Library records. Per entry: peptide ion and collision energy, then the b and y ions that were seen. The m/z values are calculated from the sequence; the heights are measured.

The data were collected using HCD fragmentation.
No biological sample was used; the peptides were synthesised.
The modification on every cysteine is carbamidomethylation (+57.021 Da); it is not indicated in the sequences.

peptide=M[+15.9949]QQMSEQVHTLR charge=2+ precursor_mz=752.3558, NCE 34
175.119  31 [y1]
276.101  52 [b2]
288.203  7 [y2]
389.251  32 [y3]
404.160  45 [b3]
526.310  53 [y4]
625.378  23 [y5]
753.437  26 [y6]
882.479  30 [y7]
969.511  85 [y8]
1100.552  100 [y9]
1228.610  67 [y10]

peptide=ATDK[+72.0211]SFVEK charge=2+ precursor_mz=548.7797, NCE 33
147.113  26 [y1]
173.092  31 [b2]
276.155  30 [y2]
288.119  1 [b3]
288.137  1 [b5^2+]
375.224  24 [y3]
405.224  7 [y6^2+]
462.737  6 [y7^2+]
488.235  2 [b4]
513.261  12 [y8^2+]
522.292  22 [y4]
575.267  2 [b5]
609.324  77 [y5]
722.336  1 [b6]
809.440  51 [y6]
924.467  100 [y7]
1025.515  13 [y8]

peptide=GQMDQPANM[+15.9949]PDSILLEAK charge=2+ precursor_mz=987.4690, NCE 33
147.113  21 [y1]
186.087  89 [b2]
218.150  31 [y2]
317.128  9 [b3]
347.193  21 [y3]
432.155  14 [b4]
460.277  24 [y4]
560.213  15 [b5]
573.361  25 [y5]
707.866  24 [y13^2+]
773.477  19 [y7]
985.556  100 [y9]
1132.592  13 [y10]
1246.635  9 [y11]
1317.672  9 [y12]
1414.725  58 [y13]

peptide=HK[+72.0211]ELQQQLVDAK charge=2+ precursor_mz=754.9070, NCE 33
147.113  58 [y1]
218.150  98 [y2]
333.177  79 [y3]
338.182  100 [b2]
418.717  19 [b6^2+]
432.245  33 [y4]
467.225  23 [b3]
482.746  36 [b7^2+]
539.288  16 [b8^2+]
545.329  22 [y5]
580.309  47 [b4]
673.388  12 [y6]
708.367  57 [b5]
801.446  8 [y7]
836.426  42 [b6]
929.505  16 [y8]
964.485  66 [b7]
1042.589  27 [y9]
1077.569  51 [b8]
1171.632  73 [y10]
1176.637  27 [b9]
1291.664  39 [b10]
1371.748  33 [y11]

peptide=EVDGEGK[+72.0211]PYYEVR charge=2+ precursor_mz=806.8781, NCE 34
175.119  18 [y1]
229.118  4 [b2]
274.187  12 [y2]
344.145  1 [b3]
394.177  1 [b7^2+]
401.167  2 [b4]
403.230  5 [y3]
413.708  1 [y6^2+]
513.766  1 [y7^2+]
530.209  1 [b5]
566.293  5 [y4]
729.357  3 [y5]
787.347  1 [b7]
826.409  100 [y6]
1026.526  7 [y7]
1083.547  35 [y8]
1212.589  5 [y9]
1269.611  11 [y10]
1384.638  16 [y11]

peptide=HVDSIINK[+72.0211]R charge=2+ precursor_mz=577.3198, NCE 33
175.119  25 [y1]
237.135  38 [b2]
352.162  6 [b3]
375.235  2 [y2]
439.194  3 [b4]
489.278  4 [y3]
552.278  1 [b5]
602.362  9 [y4]
665.362  2 [b6]
715.446  5 [y5]
779.405  2 [b7]
802.478  29 [y6]
917.505  100 [y7]
1016.573  41 [y8]